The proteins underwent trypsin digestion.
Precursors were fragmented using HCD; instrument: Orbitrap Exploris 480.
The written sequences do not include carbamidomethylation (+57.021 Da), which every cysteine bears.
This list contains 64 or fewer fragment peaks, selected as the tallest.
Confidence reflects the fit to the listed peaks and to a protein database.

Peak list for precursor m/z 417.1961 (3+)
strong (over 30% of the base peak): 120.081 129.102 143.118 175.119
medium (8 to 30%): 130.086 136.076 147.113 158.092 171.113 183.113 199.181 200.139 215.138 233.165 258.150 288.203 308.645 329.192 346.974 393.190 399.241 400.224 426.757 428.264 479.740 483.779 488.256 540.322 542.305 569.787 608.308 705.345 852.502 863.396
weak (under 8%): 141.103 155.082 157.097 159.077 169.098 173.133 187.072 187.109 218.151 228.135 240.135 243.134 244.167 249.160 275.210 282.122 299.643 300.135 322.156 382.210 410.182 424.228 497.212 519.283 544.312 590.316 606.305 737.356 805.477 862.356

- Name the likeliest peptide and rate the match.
  SGHQSFNVAM[Oxidation]R (confidence 0.99)

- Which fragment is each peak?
  Imm-F = 120.081 | y1-NH3 = 158.092 | y1 = 175.119 | b3 = 282.122 | y2 = 322.156 | y3-CH4SO = 329.192 | y3 = 393.190 | b4 = 410.182 | y4-CH4SO = 428.264 | b5 = 497.212 | y5-CH4SO = 542.305 | y5 = 606.305

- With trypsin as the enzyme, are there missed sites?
  None.